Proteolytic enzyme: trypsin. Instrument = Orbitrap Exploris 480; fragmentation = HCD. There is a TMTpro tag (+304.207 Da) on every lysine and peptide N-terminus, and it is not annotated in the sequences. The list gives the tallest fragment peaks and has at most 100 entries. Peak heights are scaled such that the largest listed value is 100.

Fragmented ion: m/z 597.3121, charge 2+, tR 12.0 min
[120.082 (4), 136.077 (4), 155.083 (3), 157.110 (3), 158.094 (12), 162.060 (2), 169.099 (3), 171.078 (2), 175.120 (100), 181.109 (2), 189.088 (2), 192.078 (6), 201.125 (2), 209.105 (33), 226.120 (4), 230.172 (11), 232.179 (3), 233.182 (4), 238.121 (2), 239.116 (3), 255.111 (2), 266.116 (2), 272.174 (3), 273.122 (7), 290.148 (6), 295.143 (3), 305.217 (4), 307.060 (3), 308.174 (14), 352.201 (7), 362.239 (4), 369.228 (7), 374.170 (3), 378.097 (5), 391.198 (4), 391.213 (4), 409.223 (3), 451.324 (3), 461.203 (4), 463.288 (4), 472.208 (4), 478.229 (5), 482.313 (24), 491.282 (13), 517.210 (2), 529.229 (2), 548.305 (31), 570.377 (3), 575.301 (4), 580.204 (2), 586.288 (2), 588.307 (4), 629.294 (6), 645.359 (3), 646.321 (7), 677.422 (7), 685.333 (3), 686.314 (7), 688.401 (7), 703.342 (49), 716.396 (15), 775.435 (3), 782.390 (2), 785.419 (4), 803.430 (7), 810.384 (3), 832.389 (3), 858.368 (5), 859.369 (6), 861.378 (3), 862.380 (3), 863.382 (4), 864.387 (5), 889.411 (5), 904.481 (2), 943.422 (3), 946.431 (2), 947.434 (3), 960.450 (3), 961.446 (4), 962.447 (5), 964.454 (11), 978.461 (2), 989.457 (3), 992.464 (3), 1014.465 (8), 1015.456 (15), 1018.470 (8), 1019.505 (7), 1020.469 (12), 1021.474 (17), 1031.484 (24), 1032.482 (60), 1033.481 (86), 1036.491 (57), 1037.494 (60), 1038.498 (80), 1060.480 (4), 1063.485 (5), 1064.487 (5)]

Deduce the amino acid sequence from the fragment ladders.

The precursor at m/z 597.3121, charge 2+, has a neutral mass of 1192.610 Da.

In the y series, reading runs from the C-terminus and begins at water plus a proton (19.018):
y1 175.120: +156.102 = R
y2 290.148: +115.028 = D
y3 391.198: +101.050 = T
y4 478.229: +87.031 = S
y6 646.321: +168.092 = maybe A + P; order not shown
y7 703.342: +57.021 = G
y8 832.389: +129.047 = E
How far from the last y ion to MH+? 361.23 = G with the terminal +304.21

b-ion series, N-terminus onward, starting at 1.007 (a proton):
b1 362.239: +361.232 = G with the terminal +304.21
b2 491.282: +129.043 = E
b3 548.305: +57.023 = G
b4 645.359: +97.054 = P
b5 716.396: +71.037 = A
b6 803.430: +87.034 = S
b7 904.481: +101.051 = T
b8 1019.505: +115.024 = D
What is left from the last b ion to MH+ less water: 156.10 = R

Assigned peptide GEGPASTDR, theoretical mass 1192.601 Da.

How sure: secure, 99%
Fragment assignments:
157.110 → y1-H2O
158.094 → y1-NH3
175.120 → y1
226.120 → internal-GPA
273.122 → y2-NH3
290.148 → y2
305.217 → whole tag
362.239 → b1
374.170 → y3-NH3
391.198 → y3
461.203 → y4-NH3
463.288 → a2
472.208 → internal-PASTD
478.229 → y4
491.282 → b2
548.305 → b3
588.307 → precursor-H2O++
629.294 → y6-NH3
645.359 → b4
646.321 → y6
685.333 → y7-H2O
686.314 → y7-NH3
688.401 → a5
703.342 → y7
716.396 → b5
775.435 → a6
785.419 → b6-H2O
803.430 → b6
832.389 → y8
904.481 → b7
1019.505 → b8